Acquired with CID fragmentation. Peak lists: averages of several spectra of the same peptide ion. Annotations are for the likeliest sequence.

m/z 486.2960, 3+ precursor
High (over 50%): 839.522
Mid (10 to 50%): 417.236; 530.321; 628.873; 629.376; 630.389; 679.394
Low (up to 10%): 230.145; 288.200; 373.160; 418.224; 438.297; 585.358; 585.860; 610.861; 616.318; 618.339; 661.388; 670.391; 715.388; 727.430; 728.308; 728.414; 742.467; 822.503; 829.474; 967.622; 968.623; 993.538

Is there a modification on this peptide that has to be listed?
No, none.

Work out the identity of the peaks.
ion	m/z
y2	288.200
y3	417.236
y4	530.321
y5	629.376
y6	742.467
y7	839.522
y8	967.622
y10++	585.358
y11++	628.873
y12++	679.394
b6	618.339
b7	715.388
y7-NH3	822.503
y12-H2O++	670.391
TK internal	230.145
STTK internal	418.224
KPIV internal	438.297
y10++ 13C	585.860
y5 13C	630.389

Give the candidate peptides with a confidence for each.
VTSTTKPIVLEIR
Probability: 99%
Other contenders: none in contention

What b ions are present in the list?
b6 and b7.